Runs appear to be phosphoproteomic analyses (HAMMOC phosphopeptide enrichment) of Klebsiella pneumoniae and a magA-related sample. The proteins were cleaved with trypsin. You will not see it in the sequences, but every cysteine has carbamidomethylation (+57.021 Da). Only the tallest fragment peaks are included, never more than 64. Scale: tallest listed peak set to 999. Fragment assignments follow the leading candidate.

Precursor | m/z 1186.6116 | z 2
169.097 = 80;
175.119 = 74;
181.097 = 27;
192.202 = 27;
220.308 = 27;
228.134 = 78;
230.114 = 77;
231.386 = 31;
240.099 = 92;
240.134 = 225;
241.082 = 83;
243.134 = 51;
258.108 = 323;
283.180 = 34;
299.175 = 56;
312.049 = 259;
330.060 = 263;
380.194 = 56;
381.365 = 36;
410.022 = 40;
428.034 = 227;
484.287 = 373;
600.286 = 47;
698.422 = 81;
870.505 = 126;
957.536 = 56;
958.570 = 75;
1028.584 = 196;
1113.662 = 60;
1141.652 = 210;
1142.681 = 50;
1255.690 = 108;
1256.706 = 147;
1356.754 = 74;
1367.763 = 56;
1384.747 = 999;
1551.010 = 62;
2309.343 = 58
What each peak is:
b4 484.287
b6 698.422
b8 870.505
b9 957.536
b10 1028.584
b11 1141.652
b12 1255.690
b13 1384.747
y2-H2O 258.108
a11 1113.662
a13 1356.754
internal PA 169.097
internal LN 228.134
internal ASA 230.114
internal PAA 240.134
internal LE 243.134
Sequences that fit:
1. RIVDTLTASALNEPAAMSAALEQ [fairly confident]
Modifications: none
Formula: C100H170N28O36S
Calculated mass: 2371.2053 Da
Error: +1.4 ppm
Backbone bonds with an ion: 8 of 22
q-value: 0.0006